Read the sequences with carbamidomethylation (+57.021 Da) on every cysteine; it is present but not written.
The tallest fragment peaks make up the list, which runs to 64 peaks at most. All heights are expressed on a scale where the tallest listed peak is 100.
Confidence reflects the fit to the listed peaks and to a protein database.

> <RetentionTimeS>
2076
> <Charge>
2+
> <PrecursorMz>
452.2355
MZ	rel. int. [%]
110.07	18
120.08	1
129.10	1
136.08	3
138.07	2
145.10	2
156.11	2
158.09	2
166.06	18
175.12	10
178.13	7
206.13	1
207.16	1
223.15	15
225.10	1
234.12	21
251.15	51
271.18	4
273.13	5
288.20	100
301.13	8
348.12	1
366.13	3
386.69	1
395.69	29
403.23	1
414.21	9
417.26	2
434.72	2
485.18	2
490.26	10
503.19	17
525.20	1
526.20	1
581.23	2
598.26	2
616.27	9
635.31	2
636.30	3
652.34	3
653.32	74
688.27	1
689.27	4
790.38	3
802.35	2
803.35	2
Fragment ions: 175.12 (y1+ +R), 288.20 (y2+ +I), 403.23 (y3+ +N[+0.9840]), 490.26 (y4+ +S), 653.32 (y5+ +Y), 790.38 (y6+ +H), 395.69 (y6++), 251.15 (b2+ +LH), 414.21 (b3+ +Y), 616.27 (b5+ +SN[+0.9840]), 158.09 (y1-NH3+), 271.18 (y2-NH3+), 635.31 (y5-H2O+), 636.30 (y5-NH3+), 386.69 (y6-H2O++), 598.26 (b5-H2O+), 223.15 (a2+), 273.13 (int(HY-CO)), 301.13 (int(HY)), 348.12 (int(YSN[+0.9840]-H2O)), 366.13 (int(YSN[+0.9840])), 503.19 (int(HYSN[+0.9840])), 110.07 (imm H), 136.08 (imm Y)
ID: LHYSN[+0.9840]IR (prob. 99%)
Bond coverage: 6 of 6
From protein: Glutathione S-transferase A2 (GSTA2, P09210)
Species: Homo sapiens
Neutral mass: 902.456 Da

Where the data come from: The sample was prepared from Homo sapiens. Proteins were proteolysed with trypsin. MS2 fragmentation method: HCD.